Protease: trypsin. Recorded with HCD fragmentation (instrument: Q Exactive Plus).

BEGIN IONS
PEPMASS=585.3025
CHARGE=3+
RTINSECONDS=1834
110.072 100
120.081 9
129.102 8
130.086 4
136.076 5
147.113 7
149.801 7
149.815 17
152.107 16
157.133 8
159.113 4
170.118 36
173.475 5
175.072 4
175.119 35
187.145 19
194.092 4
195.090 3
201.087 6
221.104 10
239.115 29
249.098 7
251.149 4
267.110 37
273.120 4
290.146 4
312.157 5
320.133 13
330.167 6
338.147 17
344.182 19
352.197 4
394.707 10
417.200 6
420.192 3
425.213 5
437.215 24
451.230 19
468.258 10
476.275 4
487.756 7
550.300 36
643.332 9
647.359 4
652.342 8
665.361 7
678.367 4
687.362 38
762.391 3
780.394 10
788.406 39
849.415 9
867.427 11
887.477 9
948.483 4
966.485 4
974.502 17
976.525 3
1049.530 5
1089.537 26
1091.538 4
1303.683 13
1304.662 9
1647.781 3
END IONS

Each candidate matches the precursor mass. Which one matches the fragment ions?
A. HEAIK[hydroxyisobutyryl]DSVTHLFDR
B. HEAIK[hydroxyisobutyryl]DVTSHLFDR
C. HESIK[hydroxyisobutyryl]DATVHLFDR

(A)

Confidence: high, 90%
Peak assignments:
* 110.07 = immonium H
* 788.41 = y6
* 687.36 = y5
* 267.11 = b2
* 550.30 = y4
* 175.12 = y1
* 239.12 = a2
* 1089.54 = y9
* 437.22 = y3
* 344.18 = y5(2+)
* 451.23 = b4
* 974.50 = y8
* 338.15 = b3
* 320.13 = b3-H2O
* 1303.68 = y10
* 867.43 = b7
* 780.39 = b6
* 394.71 = y6(2+)
* 849.42 = b7-H2O
* 887.48 = y7
* 643.33 = y10-H2O(2+)
* 120.08 = immonium F
* 652.34 = y10(2+)
* 249.10 = b2-H2O
* 665.36 = b5
* 487.76 = y8(2+)
* 330.17 = internal K[hydroxyisobutyryl]D
* 417.20 = internal K[hydroxyisobutyryl]DS
* 201.09 = internal EA
* 425.21 = b7-H2O(2+)
* 1049.53 = b9-H2O
* 273.12 = y2-NH3
* 290.15 = y2
* 948.48 = b8-H2O
* 251.15 = internal HL
* 352.20 = internal THL
* 966.49 = b8
* 647.36 = b5-H2O
* 420.19 = y3-NH3